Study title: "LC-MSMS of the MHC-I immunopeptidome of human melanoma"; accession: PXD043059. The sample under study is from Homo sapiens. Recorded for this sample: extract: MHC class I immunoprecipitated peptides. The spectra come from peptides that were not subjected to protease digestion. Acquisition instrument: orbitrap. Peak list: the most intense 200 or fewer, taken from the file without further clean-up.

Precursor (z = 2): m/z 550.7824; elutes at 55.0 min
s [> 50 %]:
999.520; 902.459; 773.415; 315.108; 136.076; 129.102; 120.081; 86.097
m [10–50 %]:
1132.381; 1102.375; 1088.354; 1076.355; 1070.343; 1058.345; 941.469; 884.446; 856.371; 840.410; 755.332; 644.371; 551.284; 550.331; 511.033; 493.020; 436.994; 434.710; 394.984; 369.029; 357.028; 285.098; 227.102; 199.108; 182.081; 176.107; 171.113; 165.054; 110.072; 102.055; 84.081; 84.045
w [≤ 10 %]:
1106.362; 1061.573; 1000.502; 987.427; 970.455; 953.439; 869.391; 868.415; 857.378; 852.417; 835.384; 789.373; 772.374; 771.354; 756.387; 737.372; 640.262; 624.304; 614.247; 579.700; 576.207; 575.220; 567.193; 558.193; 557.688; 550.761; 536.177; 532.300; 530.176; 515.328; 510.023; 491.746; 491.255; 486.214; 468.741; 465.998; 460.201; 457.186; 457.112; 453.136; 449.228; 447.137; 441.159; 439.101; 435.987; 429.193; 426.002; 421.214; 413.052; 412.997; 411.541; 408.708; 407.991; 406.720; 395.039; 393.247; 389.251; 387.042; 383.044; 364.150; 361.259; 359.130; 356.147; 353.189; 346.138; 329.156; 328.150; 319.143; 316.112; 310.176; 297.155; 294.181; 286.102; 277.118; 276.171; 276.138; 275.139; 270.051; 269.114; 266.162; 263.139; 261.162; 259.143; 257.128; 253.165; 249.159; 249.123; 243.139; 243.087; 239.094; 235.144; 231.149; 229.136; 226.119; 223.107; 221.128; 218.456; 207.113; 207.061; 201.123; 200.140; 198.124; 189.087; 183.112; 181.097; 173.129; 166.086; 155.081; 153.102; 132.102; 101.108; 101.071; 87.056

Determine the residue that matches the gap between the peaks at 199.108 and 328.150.
The two peaks differ by 129.042; this matches glutamate (E), residue mass 129.043.

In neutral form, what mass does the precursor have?
1099.550 Da, obtained as 2 × (m/z − 1.00728).

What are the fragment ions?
{"132.102": "y1 +L", "515.328": "y4 +RNL", "644.371": "y5 +E", "773.415": "y6 +E", "902.459": "y7 +E", "999.520": "y8 +P", "199.108": "b2 +TP", "328.150": "b3 +E", "457.186": "b4 +E", "856.371": "b7 +ERN", "756.387": "y6-NH3", "884.446": "y7-H2O", "491.255": "y8-H2O^2", "491.746": "y8-NH3^2", "181.097": "b2-H2O", "171.113": "a2", "356.147": "internal PEE", "755.332": "internal PEEERN", "84.045": "imm(E-H2O)", "86.097": "imm(L/I)", "87.056": "imm(N)", "102.055": "imm(E)", "329.156": "b3 13C", "857.378": "b7 13C"}

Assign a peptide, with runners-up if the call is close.
#1 TPEEERNLL 99%

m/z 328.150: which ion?
mz=328.150; ion=b3; description=the first 3 residues (TPE), charge 1+